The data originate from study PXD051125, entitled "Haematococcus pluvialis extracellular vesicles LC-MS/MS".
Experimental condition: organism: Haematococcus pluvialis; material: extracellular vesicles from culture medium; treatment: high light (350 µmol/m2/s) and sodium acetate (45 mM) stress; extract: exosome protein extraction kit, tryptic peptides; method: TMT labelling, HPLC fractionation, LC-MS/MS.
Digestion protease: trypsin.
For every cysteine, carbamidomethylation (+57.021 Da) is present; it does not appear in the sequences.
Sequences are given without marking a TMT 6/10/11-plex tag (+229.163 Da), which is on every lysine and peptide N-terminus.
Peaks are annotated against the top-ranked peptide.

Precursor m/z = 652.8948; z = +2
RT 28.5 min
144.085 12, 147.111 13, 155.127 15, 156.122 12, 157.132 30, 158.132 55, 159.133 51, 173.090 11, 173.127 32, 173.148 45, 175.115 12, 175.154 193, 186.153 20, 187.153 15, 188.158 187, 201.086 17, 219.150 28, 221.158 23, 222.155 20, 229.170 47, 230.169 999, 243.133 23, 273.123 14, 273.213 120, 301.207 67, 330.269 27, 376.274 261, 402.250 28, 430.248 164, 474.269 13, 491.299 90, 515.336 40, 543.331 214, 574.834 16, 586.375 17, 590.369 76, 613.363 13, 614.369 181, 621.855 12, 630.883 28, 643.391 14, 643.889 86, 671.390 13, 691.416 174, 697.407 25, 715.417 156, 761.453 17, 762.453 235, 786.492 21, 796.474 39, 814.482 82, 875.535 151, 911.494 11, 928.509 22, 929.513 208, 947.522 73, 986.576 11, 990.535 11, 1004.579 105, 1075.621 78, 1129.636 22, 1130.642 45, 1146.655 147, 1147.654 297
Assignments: 230.169 (whole tag); 376.274 (y1); 762.453 (y5); 543.331 (b3); 929.513 (b7); 614.369 (b4); 691.416 (y4); 430.248 (b2); 715.417 (b5); 875.535 (y6); 273.213 (a1); 1004.579 (y7); 491.299 (y2); 643.889 (parent-H2O^2+); 814.482 (b6); 590.369 (y3); 301.207 (b1); 515.336 (a3); 796.474 (b6-H2O); 402.250 (a2); 697.407 (b5-H2O); 243.133 (int. EL); 786.492 (a6); 586.375 (a4); 474.269 (y2-NH3); 173.090 (int. AT); 986.576 (y7-H2O); 911.494 (b7-H2O)
Candidates, best first:
- AELATVDK, probability 99%
PTMs: only the fixed ones | Elemental formula: C52[13C]8H103N11[15N]2O18 | Calculated mass: 1303.7753 Da | Error: -0.2 ppm | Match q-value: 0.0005 | Order not fixed by the main ion series: none